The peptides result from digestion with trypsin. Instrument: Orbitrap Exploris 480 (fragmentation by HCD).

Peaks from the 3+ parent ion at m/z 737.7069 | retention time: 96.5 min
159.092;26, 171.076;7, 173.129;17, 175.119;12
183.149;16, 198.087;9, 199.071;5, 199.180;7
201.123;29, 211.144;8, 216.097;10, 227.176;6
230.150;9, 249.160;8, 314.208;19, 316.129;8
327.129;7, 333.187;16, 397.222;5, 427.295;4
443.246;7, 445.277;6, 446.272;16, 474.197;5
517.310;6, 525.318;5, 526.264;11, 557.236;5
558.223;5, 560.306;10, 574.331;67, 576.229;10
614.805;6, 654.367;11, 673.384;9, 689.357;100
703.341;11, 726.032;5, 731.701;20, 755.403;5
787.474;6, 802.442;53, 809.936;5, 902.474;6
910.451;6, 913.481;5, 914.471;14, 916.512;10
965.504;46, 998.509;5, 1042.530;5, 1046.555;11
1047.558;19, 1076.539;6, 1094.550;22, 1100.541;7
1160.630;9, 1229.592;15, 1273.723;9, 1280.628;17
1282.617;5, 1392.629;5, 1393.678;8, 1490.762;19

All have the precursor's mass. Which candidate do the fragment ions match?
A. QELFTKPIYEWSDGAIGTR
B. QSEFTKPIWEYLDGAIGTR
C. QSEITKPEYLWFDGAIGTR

Choice B (QSEFTKPIWEYLDGAIGTR). Matched b and y ion counts: 6 for A, 14 for B and 10 for C.

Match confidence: 0.99
Peak assignments:
y1: 175.119
y3: 333.187
y4: 446.272
y5: 517.310
y6: 574.331
y7: 689.357
y8: 802.442
y9: 965.504
y10: 1094.550
y11: 1280.628
y13: 1490.762
y14++: 809.936
y17++: 998.509
b2: 216.097
y10-H2O: 1076.539
b2-H2O: 198.087
b2-NH3: 199.071
b3-H2O: 327.129
b4-H2O: 474.197
b5-NH3: 576.229
b6-H2O: 703.341
b8-H2O: 913.481
b9-NH3: 1100.541
b10-NH3: 1229.592
b10-H2O++: 614.805
precursor-H2O+++: 731.701
int(PI-CO): 183.149
int(PI): 211.144
int(TK): 230.150
int(WE): 316.129
int(PIW): 397.222
int(KPIW): 525.318
int(PIWE): 526.264
immonium W: 159.092